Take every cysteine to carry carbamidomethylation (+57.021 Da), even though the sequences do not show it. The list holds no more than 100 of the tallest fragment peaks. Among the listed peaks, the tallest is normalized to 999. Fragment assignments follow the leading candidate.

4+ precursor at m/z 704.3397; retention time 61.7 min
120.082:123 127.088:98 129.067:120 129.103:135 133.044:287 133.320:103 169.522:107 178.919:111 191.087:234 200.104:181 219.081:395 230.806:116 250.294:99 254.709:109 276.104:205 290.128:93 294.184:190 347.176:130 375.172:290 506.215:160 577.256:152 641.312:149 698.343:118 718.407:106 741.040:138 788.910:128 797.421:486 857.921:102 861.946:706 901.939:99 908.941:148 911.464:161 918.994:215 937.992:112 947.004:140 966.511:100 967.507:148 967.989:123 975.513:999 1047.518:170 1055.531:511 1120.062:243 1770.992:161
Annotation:
294.184 y(2)
797.421 y(13)²⁺
861.946 y(14)²⁺
947.004 y(16)²⁺
975.513 y(17)²⁺
1055.531 y(18)²⁺
219.081 b(2)
276.104 b(3)
375.172 b(4)
506.215 b(5)
577.256 b(6)
129.103 y(1)-H2O
788.910 y(13)-NH3²⁺
937.992 y(16)-H2O²⁺
966.511 y(17)-H2O²⁺
641.312 b(7)-CH4SO
191.087 a(2)
347.176 a(4)
129.067 int(AG)
200.104 int(AQ)
120.082 imm F
133.044 imm C(cam)
Matches:
* M[Oxidation]AGVMAQCGGLECMLNRLAGIRDFK	0.90
PTMs: oxidation on M1
Elemental formula: C116H196N36O35S5
Monoisotopic mass: 2813.3267 Da
Backbone bonds with an ion: 11 of 24

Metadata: The protease used was trypsin. Acquisition details: instrument Orbitrap Exploris 480, fragmentation HCD.